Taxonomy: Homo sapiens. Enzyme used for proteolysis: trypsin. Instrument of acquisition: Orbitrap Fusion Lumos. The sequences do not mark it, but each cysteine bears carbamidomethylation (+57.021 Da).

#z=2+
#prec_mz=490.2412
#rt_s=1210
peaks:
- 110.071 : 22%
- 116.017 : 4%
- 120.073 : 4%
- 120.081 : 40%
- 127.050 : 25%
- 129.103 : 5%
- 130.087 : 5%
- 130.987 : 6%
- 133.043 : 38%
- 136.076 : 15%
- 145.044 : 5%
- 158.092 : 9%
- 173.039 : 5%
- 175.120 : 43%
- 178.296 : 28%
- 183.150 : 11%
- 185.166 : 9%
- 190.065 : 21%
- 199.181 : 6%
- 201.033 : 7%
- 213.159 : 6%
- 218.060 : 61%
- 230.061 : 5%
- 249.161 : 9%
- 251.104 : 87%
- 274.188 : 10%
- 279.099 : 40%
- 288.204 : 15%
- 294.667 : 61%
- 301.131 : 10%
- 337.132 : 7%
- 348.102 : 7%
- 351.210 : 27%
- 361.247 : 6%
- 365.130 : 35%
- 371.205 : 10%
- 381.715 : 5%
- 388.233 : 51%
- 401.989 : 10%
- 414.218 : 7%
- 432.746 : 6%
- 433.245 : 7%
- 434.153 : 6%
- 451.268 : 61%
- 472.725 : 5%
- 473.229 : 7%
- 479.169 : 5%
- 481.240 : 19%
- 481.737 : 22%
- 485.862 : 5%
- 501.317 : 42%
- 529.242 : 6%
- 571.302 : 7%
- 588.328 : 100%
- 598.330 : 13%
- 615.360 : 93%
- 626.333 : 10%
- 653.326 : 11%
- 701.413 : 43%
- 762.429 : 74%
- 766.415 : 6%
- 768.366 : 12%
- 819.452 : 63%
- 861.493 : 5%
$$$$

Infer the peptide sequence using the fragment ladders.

The precursor appears at m/z 490.2412 with charge 2+; its neutral mass is 978.468 Da.

y ions, from the C-terminus, starting at water plus a proton (19.018):
y1 175.120: +156.102 = R
y2 274.188: +99.068 = V
y3 388.233: +114.045 = N
y4 501.317: +113.084 = L/I
y5 615.360: +114.043 = N
y6 762.429: +147.069 = F
y7 819.452: +57.023 = G
Subtracting the last y ion from MH+: 160.02 = C(+57.02)

For the b series, read from the N-terminus and start from a proton (1.007):
b2 218.060: +217.053 = a gap that could be C(+57.02) + G
b3 365.130: +147.070 = F
b4 479.169: +114.039 = N

The peptide that matches is CGFNINVR, with a calculated mass of 978.471 Da. The steps do not tell L from I, so the letters chosen there are not shown by the ladders.

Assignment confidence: almost certain, 99%
Assigned peaks: imm F = 120.081, a1 = 133.043, y1-NH3 = 158.092, y1 = 175.120, a2 = 190.065, b2 = 218.060, y2 = 274.188, a3 = 337.132, b3 = 365.130, y3-NH3 = 371.205, y6^2 = 381.715, y3 = 388.233, b4 = 479.169, precursor-H2O^2 = 481.240, y4 = 501.317, y5-NH3 = 598.330, y5 = 615.360, y6 = 762.429, y7 = 819.452
Another precursor seems to contribute: DYLHYIR (2+, m/z 490.25): b2 = 279.099, y2 = 288.204, y3 = 451.268, b4 = 529.242, y4 = 588.328, y5 = 701.413